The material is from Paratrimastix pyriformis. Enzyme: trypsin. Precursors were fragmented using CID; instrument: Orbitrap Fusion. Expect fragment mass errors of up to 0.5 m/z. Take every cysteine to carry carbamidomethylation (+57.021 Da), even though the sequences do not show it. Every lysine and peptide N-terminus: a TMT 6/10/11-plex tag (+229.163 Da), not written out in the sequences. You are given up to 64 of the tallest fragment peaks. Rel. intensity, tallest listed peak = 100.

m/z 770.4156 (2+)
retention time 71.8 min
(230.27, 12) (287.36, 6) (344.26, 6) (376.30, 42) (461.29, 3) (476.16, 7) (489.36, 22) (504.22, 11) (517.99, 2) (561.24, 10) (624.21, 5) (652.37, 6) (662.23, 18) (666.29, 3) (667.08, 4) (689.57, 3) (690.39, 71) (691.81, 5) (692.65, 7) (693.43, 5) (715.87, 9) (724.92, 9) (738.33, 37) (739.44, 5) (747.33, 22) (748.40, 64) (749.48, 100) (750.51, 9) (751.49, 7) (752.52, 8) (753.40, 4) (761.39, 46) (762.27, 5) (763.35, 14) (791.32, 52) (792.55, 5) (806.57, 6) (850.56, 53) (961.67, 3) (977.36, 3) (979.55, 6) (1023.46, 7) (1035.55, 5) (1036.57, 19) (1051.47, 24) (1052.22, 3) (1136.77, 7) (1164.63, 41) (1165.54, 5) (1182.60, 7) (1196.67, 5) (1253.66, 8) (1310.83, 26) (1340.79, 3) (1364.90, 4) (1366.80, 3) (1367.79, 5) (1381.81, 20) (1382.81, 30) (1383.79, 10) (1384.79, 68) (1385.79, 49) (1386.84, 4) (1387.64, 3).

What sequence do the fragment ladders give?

For the precursor at m/z 770.4156 in charge state 2+, the neutral mass is 1538.817 Da.

Reading the y ions from the C-terminus, with water plus a proton (19.018) as the start:
y1 376.30: +357.28 = K(+229.16)
y2 489.36: +113.06 = L/I
y3 652.37: +163.01 = Y
y4 749.48: +97.11 = P
y5 850.56: +101.08 = T
y6 979.55: +128.99 = E
y7 1036.57: +57.02 = G
y8 1196.67: +160.10 = C(+57.02)
y9 1253.66: +56.99 = G
Gap from the last y ion to MH+: 286.16 = G with the terminal +229.16

b-ion series, N-terminus onward, starting at 1.007 (a proton):
b 344.26: +343.25 = maybe N, or G + G, after taking off the terminal +229.16
b 504.22: +159.96 = C(+57.02)
b 561.24: +57.02 = G
b 690.39: +129.15 = E
b 791.32: +100.93 = T
b 1051.47: +260.15 = a gap consistent with E + M, or F + L/I, or L/I + M(+15.99), or P + Y
b 1164.63: +113.16 = L/I
Between the last b ion and the whole peptide (MH+ - H2O): 357.18 = K(+229.16)

The matching peptide is GGCGETPYLK; 1538.817 Da is its calculated mass. Caveat: nothing in these steps tells L from I.

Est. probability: 0.99
Fragment annotation:
- y1, 376.30
- y2, 489.36
- y3, 652.37
- y4, 749.48
- y5, 850.56
- y6, 979.55
- y7, 1036.57
- y8, 1196.67
- y9, 1253.66
- b2, 344.26
- b3, 504.22
- b4, 561.24
- b5, 690.39
- b6, 791.32
- b8, 1051.47
- b9, 1164.63
- y6-H2O, 961.67
- a3, 476.16
- a5, 662.23
- a6, 763.35
- a8, 1023.46
- prec-H2O 2+, 761.39
- y4 isotope, 750.51
- b9 isotope, 1165.54